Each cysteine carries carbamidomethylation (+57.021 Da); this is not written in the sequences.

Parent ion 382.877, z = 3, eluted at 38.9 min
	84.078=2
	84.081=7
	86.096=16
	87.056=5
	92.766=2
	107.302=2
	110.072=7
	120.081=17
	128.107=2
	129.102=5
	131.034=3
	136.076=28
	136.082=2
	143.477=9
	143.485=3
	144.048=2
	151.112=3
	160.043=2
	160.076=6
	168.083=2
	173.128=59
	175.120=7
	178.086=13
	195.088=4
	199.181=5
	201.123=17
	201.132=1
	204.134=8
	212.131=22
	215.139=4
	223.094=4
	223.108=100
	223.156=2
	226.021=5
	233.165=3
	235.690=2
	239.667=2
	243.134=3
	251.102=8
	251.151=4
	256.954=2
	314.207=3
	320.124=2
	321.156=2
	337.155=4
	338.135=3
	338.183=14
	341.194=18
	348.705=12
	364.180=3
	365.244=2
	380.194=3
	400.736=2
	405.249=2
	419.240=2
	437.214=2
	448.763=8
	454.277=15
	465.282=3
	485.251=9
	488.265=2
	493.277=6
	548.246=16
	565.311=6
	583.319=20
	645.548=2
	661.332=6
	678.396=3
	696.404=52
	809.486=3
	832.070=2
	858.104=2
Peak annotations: 84.081: imm(K-17), 86.096: imm(L/I), 110.072: imm(H), 129.102: y1-18, 136.076: imm(Y), 173.128: SL-28 internal, 195.088: HG internal, 201.123: SL internal, 204.134: y2, 215.139: LE-28 internal, 223.108: a2, 223.156: LH-28 internal, 243.134: LE internal, 251.102: b2, 251.151: LH internal, 314.207: SLL internal, 320.124: b3-18, 338.135: b3, 341.194: y3, 348.705: y6^2+, 380.194: ELH internal, 405.249: y7^2+, 437.214: ELHG internal, 448.763: y8^2+, 454.277: y4, 493.277: LELH internal, 565.311: y5-18, 583.319: y5, 678.396: y6-18, 696.404: y6, 809.486: y7
Best match: SYSLLELHGK - 99%
Calculated mass: 1145.6081 Da
Source protein: Zinc finger protein sdc-3 (sdc-3, P34706)
Peptide ends: one end was not made by the enzyme
Residues whose order the peaks leave open: S1-Y2, G9-K10

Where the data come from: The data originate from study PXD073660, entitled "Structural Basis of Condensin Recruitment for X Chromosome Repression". The sample was obtained from Caenorhabditis elegans. Recorded for this sample: treatment: BS3 cross-linking; dose: 0.5 mM BS3; extract: in-gel trypsin digest of cross-linked bands. The proteins underwent trypsin digestion. What were the spectra measured on? Orbitrap Ascend.